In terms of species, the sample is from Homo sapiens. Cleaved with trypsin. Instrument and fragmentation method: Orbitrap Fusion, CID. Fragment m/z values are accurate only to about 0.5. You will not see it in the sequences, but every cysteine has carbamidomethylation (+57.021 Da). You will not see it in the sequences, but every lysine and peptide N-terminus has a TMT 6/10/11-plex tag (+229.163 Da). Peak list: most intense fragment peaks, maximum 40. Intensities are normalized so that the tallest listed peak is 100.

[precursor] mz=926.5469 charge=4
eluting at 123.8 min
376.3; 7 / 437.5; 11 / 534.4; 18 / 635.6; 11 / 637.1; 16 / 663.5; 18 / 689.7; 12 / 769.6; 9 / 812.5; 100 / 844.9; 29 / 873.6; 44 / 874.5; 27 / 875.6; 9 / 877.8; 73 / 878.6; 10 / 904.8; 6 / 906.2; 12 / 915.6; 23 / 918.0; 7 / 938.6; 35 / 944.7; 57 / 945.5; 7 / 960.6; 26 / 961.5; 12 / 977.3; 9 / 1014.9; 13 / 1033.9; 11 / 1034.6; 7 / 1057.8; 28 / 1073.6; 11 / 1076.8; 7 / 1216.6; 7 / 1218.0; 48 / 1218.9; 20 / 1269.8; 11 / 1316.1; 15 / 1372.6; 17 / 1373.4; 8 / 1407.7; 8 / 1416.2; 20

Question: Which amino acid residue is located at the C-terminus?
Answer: That is lysine (K).

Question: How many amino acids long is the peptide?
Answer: The peptide has 26 residues.

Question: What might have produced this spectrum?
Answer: TLVNKEEPPKELPAAEPVLSPLEGTK
Certainty: near certain, 99%

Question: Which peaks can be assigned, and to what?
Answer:
mz,ion
376.3,y1
437.5,y6++
534.4,y3
635.6,y10++
637.1,b7++
663.5,y4
812.5,b16+++
844.9,b17+++
873.6,y6
874.5,y6 isotope
877.8,b18+++
915.6,b19+++
944.7,b20+++
960.6,y7
961.5,y7 isotope
977.3,b11++
1033.9,b12++
1073.6,y8
1216.6,y19++
1218.0,b16++
1269.8,y10
1316.1,b18++
1372.6,b19++
1416.2,b20++